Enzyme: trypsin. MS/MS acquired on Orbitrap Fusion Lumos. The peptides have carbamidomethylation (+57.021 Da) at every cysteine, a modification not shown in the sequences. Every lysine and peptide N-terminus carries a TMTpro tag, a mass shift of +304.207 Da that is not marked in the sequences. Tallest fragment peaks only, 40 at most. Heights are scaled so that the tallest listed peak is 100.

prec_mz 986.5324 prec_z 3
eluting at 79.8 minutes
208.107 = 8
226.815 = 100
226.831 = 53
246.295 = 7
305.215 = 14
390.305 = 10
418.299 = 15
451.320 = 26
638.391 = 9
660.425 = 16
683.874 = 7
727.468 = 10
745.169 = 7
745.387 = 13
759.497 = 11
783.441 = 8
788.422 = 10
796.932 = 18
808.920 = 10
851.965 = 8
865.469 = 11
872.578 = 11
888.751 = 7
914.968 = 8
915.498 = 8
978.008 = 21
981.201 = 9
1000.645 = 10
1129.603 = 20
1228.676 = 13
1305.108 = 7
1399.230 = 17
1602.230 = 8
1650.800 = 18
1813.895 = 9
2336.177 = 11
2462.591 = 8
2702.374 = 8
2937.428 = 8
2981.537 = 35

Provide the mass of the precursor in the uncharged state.
By the relation M = (m/z − 1.00728) × 3, M is 2956.575 Da.

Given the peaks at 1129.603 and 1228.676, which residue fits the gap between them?
Difference 99.073, in line with valine (V) (residue mass 99.068).

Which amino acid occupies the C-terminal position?
Lysine, written K.

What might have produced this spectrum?
ILEVLQEPDNHHVSAEDLYK
Estimated probability: 99%

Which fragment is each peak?
451.320: y1; 727.468: y3; 1129.603: y7; 1228.676: y8; 808.920: y11++; 914.968: y13++; 418.299: b1; 660.425: b3; 759.497: b4; 872.578: b5; 1000.645: b6; 796.932: b11++; 865.469: b12++; 788.422: b11-NH3++; 390.305: a1; 305.215: intact tag

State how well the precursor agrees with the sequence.
Theoretical m/z = 986.5337, thus error = -1.3 ppm.

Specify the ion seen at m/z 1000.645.
At m/z 1000.645 the ion is b6, which denotes the first 6 residues (ILEVLQ), charge 1+.